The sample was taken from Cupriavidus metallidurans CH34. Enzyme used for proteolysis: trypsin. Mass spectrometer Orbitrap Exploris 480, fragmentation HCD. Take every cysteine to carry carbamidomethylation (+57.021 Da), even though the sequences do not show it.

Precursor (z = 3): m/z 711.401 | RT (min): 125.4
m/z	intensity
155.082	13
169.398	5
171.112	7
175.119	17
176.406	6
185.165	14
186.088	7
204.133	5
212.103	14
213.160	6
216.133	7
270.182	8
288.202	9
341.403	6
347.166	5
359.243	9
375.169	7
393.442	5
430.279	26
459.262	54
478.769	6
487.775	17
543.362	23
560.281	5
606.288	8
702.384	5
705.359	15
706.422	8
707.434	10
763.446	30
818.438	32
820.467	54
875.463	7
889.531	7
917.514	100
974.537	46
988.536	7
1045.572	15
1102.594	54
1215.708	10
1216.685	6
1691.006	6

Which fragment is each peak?
int. GP (155.082), int. IG (171.112), y1 (175.119), int. VL-CO (185.165), int. GAG (186.088), int. GPG (212.103), int. VL (213.160), b2 (216.133), int. VIG (270.182), y2 (288.202), y3 (359.243), y4 (430.279), b8^2 (459.262), y10^2 (487.775), y5 (543.362), b5 (606.288), b6 (705.359), y6 (706.422), y7 (763.446), b7 (818.438), y8 (820.467), b8 (917.514), y10 (974.537), y11 (1045.572), y12 (1102.594), y13 (1215.708)

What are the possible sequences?
- SKQFDVLVIGAGPGGYIAAIR (99%)

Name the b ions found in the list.
b2, b5, b6, b7 and b8.

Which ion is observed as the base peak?
m/z 917.514 represents b8, namely the first 8 residues (SKQFDVLV), charge 1+.

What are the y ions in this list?
y1, y2, y3, y4, y5, y6, y7, y8, y10, y11, y12 and y13.

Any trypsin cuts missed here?
The sequence shows 1: after K2.